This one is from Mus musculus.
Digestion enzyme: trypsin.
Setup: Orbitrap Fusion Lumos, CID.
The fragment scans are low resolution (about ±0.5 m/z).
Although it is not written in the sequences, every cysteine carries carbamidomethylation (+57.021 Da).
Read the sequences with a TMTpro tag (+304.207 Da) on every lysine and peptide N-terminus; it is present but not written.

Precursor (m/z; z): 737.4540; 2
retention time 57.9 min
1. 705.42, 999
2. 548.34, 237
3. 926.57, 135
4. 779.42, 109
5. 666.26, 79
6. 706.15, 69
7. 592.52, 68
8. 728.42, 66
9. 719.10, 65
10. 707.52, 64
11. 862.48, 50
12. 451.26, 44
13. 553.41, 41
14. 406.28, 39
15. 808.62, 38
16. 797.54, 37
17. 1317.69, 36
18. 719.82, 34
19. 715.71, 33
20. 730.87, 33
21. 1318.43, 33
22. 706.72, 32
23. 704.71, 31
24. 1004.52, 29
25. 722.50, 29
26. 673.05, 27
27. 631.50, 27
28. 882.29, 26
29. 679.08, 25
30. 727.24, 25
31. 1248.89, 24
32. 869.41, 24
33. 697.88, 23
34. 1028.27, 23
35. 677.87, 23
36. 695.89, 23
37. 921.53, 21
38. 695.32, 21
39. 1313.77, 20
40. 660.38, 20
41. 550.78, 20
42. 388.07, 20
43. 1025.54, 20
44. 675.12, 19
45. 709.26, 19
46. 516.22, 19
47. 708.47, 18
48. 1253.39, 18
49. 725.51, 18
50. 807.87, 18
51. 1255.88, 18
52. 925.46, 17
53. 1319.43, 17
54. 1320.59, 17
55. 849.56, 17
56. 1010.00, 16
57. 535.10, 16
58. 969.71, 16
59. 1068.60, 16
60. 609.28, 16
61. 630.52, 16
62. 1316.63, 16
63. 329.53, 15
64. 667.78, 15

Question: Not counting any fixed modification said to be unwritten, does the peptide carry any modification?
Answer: Yes, this peptide carries oxidation on M5.

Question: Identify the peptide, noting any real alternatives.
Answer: TFLLM(+15.99)PK
Confidence in the match: 99%
Other contenders: none found

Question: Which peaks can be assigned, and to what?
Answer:
* 406.28 = b1
* 451.26 = y1
* 548.34 = y2
* 553.41 = b2
* 666.26 = b3
* 695.32 = y3
* 728.42 = prec-H2O²⁺
* 779.42 = b4
* 808.62 = y4
* 921.53 = y5
* 926.57 = b5